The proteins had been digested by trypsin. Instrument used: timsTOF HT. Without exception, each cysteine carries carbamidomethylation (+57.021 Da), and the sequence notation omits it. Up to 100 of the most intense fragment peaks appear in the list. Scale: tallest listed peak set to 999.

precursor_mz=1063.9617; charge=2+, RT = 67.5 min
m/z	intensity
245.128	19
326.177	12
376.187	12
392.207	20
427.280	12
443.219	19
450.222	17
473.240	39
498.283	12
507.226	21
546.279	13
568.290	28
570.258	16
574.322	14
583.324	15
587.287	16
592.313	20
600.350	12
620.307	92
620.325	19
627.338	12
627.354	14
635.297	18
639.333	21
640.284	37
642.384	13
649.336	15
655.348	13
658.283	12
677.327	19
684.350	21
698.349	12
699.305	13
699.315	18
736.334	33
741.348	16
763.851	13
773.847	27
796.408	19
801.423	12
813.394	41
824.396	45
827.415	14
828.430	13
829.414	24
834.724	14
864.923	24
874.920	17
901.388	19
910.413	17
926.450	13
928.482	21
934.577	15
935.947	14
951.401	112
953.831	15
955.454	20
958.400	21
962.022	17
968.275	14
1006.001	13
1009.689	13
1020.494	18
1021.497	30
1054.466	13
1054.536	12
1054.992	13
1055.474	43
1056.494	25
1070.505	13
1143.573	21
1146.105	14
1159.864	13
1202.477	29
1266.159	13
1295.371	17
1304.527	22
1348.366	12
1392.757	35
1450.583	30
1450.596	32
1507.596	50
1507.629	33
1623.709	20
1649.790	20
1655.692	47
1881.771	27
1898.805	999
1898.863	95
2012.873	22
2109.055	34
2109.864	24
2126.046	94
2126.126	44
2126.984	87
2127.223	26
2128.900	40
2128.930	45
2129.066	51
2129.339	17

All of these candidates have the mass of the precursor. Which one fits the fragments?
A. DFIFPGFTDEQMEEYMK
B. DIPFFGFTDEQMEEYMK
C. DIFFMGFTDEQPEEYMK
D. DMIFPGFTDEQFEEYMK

Answer B: DIPFFGFTDEQMEEYMK. b and y ions that find a matching peak: 10 for A, 13 for B, 4 for C and 3 for D.

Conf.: secure
Peak annotations: 570.26 (y4), 699.31 (y5), 958.40 (y7), 1202.48 (y9), 1450.58 (y11), 1507.60 (y12), 901.39 (y14++), 1898.81 (y15), 326.18 (b3), 473.24 (b4), 620.31 (b5), 677.33 (b6), 824.40 (b7), 1881.77 (y15-NH3), 592.31 (a5), 649.34 (a6), 796.41 (a7), 245.13 (PF internal)